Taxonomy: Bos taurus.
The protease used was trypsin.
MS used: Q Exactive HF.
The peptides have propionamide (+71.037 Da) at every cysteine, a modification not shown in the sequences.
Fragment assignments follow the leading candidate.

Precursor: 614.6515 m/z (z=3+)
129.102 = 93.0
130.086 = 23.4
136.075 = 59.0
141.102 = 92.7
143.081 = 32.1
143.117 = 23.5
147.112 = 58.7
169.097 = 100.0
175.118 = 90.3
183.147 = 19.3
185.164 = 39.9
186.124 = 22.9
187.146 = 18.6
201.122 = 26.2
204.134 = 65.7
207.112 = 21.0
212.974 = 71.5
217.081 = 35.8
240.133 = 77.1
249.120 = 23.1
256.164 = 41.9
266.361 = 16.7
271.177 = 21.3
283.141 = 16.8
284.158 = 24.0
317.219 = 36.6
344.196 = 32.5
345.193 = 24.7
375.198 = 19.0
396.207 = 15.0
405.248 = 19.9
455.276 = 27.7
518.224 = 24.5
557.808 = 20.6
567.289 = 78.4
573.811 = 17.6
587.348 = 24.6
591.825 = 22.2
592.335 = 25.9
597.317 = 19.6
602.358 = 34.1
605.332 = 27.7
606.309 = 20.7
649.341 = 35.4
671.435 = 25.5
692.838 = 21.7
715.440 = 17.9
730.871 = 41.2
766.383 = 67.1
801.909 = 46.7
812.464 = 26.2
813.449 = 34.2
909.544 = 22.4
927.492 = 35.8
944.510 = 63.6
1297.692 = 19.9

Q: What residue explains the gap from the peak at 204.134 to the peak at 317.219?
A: For a gap of 113.085, the match is leucine or isoleucine (L/I), with residue mass 113.084.

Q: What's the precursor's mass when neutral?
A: The neutral mass is 1840.933 Da, from (m/z − 1.00728) × 3.

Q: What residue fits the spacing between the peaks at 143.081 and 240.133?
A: The spacing of 97.052 matches proline (P), whose residue mass is 97.053.

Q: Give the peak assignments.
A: 129.102 y1-H2O, 130.086 y1-NH3, 136.075 immonium Y, 143.081 b2, 147.112 y1, 186.124 y2-H2O, 204.134 y2, 240.133 b3, 317.219 y3, 455.276 y8^2, 518.224 internal PAAYD, 567.289 y16^3, 591.825 y11^2, 649.341 y12^2, 671.435 y6, 730.871 y13^2, 766.383 y14^2, 801.909 y15^2, 909.544 y8, 1297.692 y12

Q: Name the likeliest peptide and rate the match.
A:
1. AAPAAYDASDTHLQILGK (confidence 0.99)